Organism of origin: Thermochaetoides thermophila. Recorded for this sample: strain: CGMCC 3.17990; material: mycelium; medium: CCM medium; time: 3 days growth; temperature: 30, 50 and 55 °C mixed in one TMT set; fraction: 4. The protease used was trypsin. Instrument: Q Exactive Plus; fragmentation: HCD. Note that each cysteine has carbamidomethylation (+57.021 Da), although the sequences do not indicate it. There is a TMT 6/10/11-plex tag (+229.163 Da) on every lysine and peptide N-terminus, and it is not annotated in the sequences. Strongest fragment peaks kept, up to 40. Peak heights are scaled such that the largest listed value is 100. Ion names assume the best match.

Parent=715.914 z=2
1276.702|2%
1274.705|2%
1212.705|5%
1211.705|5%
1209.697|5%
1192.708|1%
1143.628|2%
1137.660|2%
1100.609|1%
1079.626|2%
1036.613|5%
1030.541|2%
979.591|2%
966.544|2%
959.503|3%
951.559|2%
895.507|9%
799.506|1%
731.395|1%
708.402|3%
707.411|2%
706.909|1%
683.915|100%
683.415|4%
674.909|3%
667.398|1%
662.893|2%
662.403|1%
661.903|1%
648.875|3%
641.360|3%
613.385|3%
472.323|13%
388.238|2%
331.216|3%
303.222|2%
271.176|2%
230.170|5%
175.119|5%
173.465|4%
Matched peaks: {"175.119": "y1 +R", "472.323": "y4 +ALL", "799.506": "y7 +VLD", "1100.609": "y10 +GPM[Oxidation]", "331.216": "b1 +T", "388.238": "b2 +G", "731.395": "b5 +PM[Oxidation]V", "959.503": "b7 +LD", "1030.541": "b8 +A", "1143.628": "b9 +L", "271.176": "y2-NH3", "979.591": "y9-CH4SO", "1036.613": "y10-CH4SO", "667.398": "b5-CH4SO", "895.507": "b7-CH4SO", "966.544": "b8-CH4SO", "1079.626": "b9-CH4SO", "1192.708": "b10-CH4SO", "303.222": "a1", "683.915": "precursor-CH4SO++", "706.909": "precursor-H2O++", "230.170": "whole tag", "707.411": "precursor-H2O++ isotope"}
Possible sequences:
* TGPM[Oxidation]VLDALLR [99%]
Elemental formula: C60[13C]4H112N15[15N]O18S
Calculated mass: 1429.8166 Da
Share of listed intensity explained: 77%
From protein: Succinate dehydrogenase [ubiquinone] iron-sulfur subunit, mitochondrial (CTHT_0054850, G0SBU7)
Taxon: Chaetomium thermophilum
Stretches of unproven order: P3-M4, L6-D7